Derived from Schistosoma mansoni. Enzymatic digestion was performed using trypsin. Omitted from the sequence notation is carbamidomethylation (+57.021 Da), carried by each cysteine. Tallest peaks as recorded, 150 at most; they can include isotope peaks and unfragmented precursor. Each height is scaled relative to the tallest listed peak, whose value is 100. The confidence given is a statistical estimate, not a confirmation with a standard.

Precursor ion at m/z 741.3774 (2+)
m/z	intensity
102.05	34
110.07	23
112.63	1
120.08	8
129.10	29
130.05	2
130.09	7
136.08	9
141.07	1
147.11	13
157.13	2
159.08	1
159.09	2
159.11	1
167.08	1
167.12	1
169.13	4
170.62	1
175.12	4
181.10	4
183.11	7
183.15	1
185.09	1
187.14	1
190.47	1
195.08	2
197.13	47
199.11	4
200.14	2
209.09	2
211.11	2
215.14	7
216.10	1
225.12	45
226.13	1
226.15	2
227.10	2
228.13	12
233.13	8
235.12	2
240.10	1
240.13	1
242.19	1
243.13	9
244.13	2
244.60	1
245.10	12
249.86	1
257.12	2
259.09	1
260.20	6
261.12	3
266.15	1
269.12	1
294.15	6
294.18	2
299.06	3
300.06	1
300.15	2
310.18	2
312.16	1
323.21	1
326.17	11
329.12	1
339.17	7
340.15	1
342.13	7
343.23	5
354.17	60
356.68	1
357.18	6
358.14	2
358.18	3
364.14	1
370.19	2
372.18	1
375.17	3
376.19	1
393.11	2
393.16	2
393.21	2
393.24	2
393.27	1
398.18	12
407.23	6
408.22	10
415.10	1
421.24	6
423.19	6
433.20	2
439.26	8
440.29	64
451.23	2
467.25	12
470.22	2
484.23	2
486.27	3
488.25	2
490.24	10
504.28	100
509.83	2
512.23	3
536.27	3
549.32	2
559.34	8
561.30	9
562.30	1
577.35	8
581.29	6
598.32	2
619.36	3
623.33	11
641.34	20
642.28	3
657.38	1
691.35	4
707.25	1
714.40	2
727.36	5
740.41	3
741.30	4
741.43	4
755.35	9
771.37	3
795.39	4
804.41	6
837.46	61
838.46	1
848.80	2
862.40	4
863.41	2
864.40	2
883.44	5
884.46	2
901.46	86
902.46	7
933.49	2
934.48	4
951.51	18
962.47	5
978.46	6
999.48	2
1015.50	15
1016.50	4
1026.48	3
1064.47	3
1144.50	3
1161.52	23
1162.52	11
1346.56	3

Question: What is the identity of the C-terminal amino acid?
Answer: Lysine, K.

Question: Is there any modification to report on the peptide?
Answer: Yep: cyclisation to pyroglutamate on the N-terminus and oxidation on M10.

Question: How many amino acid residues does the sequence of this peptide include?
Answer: Residues: 12.

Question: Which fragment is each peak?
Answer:
mz,ion
147.11,y1
260.20,y2
407.23,y3
504.28,y4
641.34,y5
804.41,y6
901.46,y7
451.23,y7^2
1015.50,y8
225.12,b2
354.17,b3
467.25,b4
581.29,b5
129.10,y1-H2O
130.09,y1-NH3
242.19,y2-H2O
343.23,y3-CH4SO
440.29,y4-CH4SO
486.27,y4-H2O
577.35,y5-CH4SO
740.41,y6-CH4SO
837.46,y7-CH4SO
951.51,y8-CH4SO
197.13,a2
326.17,a3
439.26,a4
200.14,int(LN-CO)
215.14,int(LE-CO)
228.13,int(LN)
233.13,int(PY-CO)
235.12,int(HP)
243.13,int(LE)
245.10,int(PM[Oxidation])
261.12,int(PY)
339.17,int(ELN-H2O)
357.18,int(ELN)
358.18,int(PM[Oxidation]I)
375.17,int(NPY)
398.18,int(PYH)
488.25,int(LNPY)
512.23,int(NPYH)
755.35,int(PYHPM[Oxidation]I)
102.05,imm E
110.07,imm H
136.08,imm Y
226.13,b2 isotope
838.46,y7-CH4SO isotope
902.46,y7 isotope
1016.50,y8 isotope

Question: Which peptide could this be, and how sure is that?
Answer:
  [Gln->pyro-Glu]-QLELNPYHPM[Oxidation]IK | 99%

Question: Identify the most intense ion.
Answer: m/z: 504.28 | Ion: y4 | Description: the last 4 residues (PMIK), charge 1+

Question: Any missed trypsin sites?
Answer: Count: 0.

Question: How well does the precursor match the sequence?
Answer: The m/z calculates to 741.3765, so the error is +1.2 ppm.